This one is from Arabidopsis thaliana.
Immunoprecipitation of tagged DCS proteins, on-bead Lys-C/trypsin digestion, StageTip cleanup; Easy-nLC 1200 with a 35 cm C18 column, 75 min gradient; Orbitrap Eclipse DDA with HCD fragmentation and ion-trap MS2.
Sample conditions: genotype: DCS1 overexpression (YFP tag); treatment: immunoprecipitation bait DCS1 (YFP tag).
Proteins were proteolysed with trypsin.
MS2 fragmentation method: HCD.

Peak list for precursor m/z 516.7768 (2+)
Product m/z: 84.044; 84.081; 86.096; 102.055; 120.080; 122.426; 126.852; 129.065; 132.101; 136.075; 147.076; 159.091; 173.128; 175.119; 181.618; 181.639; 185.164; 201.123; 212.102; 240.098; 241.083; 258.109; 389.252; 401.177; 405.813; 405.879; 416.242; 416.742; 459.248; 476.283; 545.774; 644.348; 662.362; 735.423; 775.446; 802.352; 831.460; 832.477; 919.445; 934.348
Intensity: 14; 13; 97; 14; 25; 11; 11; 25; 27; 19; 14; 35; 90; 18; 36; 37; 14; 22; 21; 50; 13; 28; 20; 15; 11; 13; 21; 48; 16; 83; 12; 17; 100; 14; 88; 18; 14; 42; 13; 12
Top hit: EQLWSTIR - very high
Mods: none; Intensity explained: 48%; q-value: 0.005; Observed mass: 1031.539 Da
Interpreted peaks:
84.044 → imm E-H2O
86.096 → imm L/I
102.055 → a1
159.091 → imm W
175.119 → y1
240.098 → b2-H2O
241.083 → b2-NH3
258.109 → b2
389.252 → y3
476.283 → y4
644.348 → y5-H2O
662.362 → y5
775.446 → y6